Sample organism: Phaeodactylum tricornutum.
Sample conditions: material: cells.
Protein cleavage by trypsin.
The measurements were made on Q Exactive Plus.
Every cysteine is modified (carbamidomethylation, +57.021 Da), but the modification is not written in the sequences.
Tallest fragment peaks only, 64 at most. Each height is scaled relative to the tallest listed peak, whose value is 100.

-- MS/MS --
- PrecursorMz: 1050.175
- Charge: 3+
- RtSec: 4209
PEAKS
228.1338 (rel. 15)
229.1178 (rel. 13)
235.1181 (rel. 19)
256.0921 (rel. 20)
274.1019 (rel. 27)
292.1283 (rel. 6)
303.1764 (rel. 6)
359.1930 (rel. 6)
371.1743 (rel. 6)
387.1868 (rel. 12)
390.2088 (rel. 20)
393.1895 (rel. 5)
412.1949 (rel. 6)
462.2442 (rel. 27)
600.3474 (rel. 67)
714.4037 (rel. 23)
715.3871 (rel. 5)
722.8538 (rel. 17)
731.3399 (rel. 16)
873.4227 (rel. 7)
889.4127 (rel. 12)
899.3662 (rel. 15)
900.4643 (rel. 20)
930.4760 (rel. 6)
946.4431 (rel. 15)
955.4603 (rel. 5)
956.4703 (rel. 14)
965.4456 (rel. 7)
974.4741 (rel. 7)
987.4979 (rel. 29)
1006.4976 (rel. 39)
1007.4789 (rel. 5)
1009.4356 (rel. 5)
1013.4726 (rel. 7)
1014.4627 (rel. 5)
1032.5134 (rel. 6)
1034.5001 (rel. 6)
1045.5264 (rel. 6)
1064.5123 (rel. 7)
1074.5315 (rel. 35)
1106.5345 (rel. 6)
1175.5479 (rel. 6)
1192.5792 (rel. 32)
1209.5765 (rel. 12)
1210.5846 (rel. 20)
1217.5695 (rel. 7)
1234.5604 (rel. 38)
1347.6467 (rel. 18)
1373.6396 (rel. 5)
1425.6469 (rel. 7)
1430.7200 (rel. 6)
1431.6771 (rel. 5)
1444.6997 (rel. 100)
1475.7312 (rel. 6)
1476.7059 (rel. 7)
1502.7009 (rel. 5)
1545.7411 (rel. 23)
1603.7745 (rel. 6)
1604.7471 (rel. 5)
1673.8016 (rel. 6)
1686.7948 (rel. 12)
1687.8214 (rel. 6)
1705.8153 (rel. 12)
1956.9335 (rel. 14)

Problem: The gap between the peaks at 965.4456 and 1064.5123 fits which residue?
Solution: The difference is 99.0667, which corresponds to valine (V), residue mass 99.0684.

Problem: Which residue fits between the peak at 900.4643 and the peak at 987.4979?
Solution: The residue mass of serine (S) is 87.0320, which matches the gap of 87.0336.

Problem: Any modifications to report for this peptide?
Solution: No.

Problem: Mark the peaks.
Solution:
| m/z | ion |
|---|---|
| 303.1764 | y(2) +QR |
| 390.2088 | y(3) +S |
| 600.3474 | y(5) +PL |
| 900.4643 | y(7) +WN |
| 987.4979 | y(8) +S |
| 1074.5315 | y(9) +S |
| 1234.5604 | y(10) +C |
| 1347.6467 | y(11) +L |
| 1444.6997 | y(12) +P |
| 722.8538 | y(12)++ |
| 1545.7411 | y(13) +T |
| 1673.8016 | y(14) +Q |
| 1956.9335 | y(16) +PW |
| 1209.5765 | y(20)++ |
| 274.1019 | b(3) +ASD |
| 387.1868 | b(4) +L |
| 731.3399 | b(7) +MNV |
| 965.4456 | b(9) +PH |
| 1064.5123 | b(10) +V |
| 1192.5792 | b(11) +Q |
| 1603.7745 | b(14) +PWQ |
| 1034.5001 | y(17)-NH3++ |
| 256.0921 | b(3)-H2O |
| 1175.5479 | b(11)-NH3 |
| 1686.7948 | b(15)-H2O |
| 359.1930 | a(4) |
| 228.1338 | int VQ |
| 229.1178 | int DL |
| 235.1181 | int PH |
| 371.1743 | int PLC |
| 412.1949 | int QPW |
| 462.2442 | int PHVQ |

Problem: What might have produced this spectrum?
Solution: ASDLMNVPHVQPWQTPLCSSWNPLSQR 99%

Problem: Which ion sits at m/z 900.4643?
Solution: The ion y(7) accounts for m/z 900.4643: the last 7 residues (WNPLSQR), charge 1+.

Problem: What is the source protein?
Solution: Methyltransferase (PTTT1_LOCUS47753, A0A8J9X895), residues 214 to 240.